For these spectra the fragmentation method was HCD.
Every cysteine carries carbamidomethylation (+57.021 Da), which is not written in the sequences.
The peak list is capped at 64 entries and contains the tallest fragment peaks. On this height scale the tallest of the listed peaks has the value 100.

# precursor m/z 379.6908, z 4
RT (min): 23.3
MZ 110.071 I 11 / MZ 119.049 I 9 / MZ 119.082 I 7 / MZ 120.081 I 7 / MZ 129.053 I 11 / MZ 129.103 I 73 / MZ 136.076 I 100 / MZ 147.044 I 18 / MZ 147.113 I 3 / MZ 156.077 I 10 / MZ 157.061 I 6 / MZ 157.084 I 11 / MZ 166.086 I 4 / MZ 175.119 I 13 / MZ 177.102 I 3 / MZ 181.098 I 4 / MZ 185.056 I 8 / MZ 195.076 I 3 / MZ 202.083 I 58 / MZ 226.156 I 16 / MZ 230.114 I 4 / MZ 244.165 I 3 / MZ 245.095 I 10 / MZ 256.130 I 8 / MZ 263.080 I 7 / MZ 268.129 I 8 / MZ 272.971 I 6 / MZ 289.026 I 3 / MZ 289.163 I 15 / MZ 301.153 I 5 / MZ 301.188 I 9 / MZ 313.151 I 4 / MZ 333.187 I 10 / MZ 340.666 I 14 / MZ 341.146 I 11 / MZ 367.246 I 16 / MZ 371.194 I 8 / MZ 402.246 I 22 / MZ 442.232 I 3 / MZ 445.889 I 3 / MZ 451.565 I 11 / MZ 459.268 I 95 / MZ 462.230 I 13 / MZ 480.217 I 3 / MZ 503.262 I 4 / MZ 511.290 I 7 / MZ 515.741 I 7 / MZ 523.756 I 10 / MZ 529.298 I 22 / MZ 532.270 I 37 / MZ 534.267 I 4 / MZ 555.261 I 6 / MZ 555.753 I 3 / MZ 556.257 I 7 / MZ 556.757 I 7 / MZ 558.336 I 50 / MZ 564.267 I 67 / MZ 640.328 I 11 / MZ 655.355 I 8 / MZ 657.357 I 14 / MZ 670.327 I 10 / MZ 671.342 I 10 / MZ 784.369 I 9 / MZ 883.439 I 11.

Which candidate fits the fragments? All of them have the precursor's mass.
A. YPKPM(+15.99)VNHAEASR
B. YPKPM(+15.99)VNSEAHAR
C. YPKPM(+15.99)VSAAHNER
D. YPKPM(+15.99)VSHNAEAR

(A)

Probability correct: 99%
Fragment matches:
- H immonium, 110.071
- Y immonium, 136.076
- y1, 175.119
- y3, 333.187
- y12+++, 451.565
- y4, 462.230
- y9++, 515.741
- y10-CH4SO++, 532.270
- y10-H2O++, 555.261
- y10-NH3++, 555.753
- y10++, 564.267
- y6, 670.327
- y7, 784.369
- y8, 883.439